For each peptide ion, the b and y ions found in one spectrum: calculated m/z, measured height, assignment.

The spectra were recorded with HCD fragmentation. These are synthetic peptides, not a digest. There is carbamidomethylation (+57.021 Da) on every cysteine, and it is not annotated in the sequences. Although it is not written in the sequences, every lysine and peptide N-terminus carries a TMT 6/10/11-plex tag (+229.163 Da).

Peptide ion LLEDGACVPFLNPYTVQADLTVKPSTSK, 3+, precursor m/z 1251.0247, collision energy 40
343.2543 39 b1+
376.2757 47 y1+
456.3383 21 b2+
463.3078 12 y2+
553.3527 6 y6++
564.3555 8 y3+
585.3809 20 b3+
651.3875 8 y4+
653.4108 16 y8++
700.4079 56 b4+
709.9528 18 y9++
748.4402 93 y5+
757.4293 21 b5+
767.4662 7 y10++
828.4664 42 b6+
967.0721 7 y14++
988.4971 100 b7+
1087.5656 84 b8+
1105.6981 34 y6+
1204.7666 12 y7+
1305.8142 22 y8+
1331.6866 17 b10+
1418.8983 14 y9+
1444.7708 9 b11+
1533.9252 11 y10+
1558.8137 11 b12+
1604.9624 11 y11+
1733.0209 6 y12+

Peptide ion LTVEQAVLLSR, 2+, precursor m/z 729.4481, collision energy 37
175.1190 81 y1+
262.1510 20 y2+
343.2543 91 b1+
375.2350 16 y3+
444.3019 57 b2+
488.3191 20 y4+
543.3704 43 b3+
587.3875 11 y5+
658.4246 19 y6+
672.4130 55 b4+
786.4832 48 y7+
800.4716 51 b5+
871.5087 100 b6+
915.5258 39 y8+
970.5771 70 b7+
1014.5942 35 y9+
1083.6611 31 b8+
1115.6418 95 y10+
1196.7452 7 b9+

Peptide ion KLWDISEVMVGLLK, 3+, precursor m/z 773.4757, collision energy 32
376.2757 33 y1+
443.7994 4 b3++
489.3598 36 y2+
501.3128 45 b4++
557.8549 9 b5++
601.3709 13 b6++
602.4438 14 y3+
659.4653 70 y4+
665.8922 72 b7++
715.4264 100 b8++
758.5338 32 y5+
780.9467 69 b9++
830.4808 33 b10++
858.9916 26 b11++
889.5742 25 y6+
915.5336 9 b12++
972.0756 6 b13++
988.6426 8 y7+
1001.6184 4 b4+
1117.6852 5 y8+
1204.7173 6 y9+
1317.8013 4 y10+
1330.7771 5 b7+
1429.8456 3 b8+

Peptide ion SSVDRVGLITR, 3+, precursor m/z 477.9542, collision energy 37
175.1190 67 y1+
276.1666 12 y2+
317.2022 9 b1+
387.7190 23 b5++
389.2507 24 y3+
404.2343 34 b2+
407.7665 65 y7++
465.2800 5 y8++
465.7639 20 b7++
502.3347 14 y4+
503.3027 36 b3+
514.8142 5 y9++
522.3060 59 b8++
558.3302 10 y10++
559.3562 100 y5+
578.8480 26 b9++
618.3297 67 b4+
629.3718 25 b10++
658.4246 57 y6+
1043.6046 5 b8+

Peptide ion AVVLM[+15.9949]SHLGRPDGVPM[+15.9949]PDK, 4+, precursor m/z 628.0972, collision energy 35
294.6814 16 y3++
301.2073 6 b1+
368.1991 4 y4++
376.2757 37 y1+
400.2757 10 b2+
416.7254 11 y5++
491.3027 14 y2+
499.3441 17 b3+
507.9518 3 b12+++
526.9590 5 b13+++
548.8229 1 b8++
555.2978 1 y13+++
559.9818 5 b14+++
588.3555 100 y3+
592.3327 3 b15+++
612.4282 10 b4+
655.3842 1 b10++
707.3715 3 y11++
735.3909 4 y4+
759.4636 7 b5+
761.4241 5 b12++
763.9136 2 y12++
789.9348 11 b13++
832.4436 6 y5+
839.4691 15 b14++
846.4957 3 b6+

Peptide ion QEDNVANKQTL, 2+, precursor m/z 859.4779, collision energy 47
132.1019 3 y1+
358.2288 61 b1+
487.2714 33 b2+
602.2983 100 b3+
716.3412 80 b4+
718.4661 9 y4+
815.4097 22 b5+
832.5090 8 y5+
886.4468 15 b6+
903.5461 5 y6+
1000.4897 8 b7+

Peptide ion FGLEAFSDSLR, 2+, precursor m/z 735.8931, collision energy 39
175.1190 55 y1+
288.2030 8 y2+
375.2350 100 y3+
377.2386 23 b1+
434.2601 23 b2+
490.2620 5 y4+
547.3442 20 b3+
577.2940 5 y5+
676.3867 43 b4+
724.3624 7 y6+
747.4238 41 b5+
795.3995 23 y7+
894.4922 16 b6+
924.4421 10 y8+
981.5243 5 b7+
1037.5262 4 y9+
1094.5476 23 y10+
1096.5513 31 b8+
1183.5833 11 b9+
1296.6674 10 b10+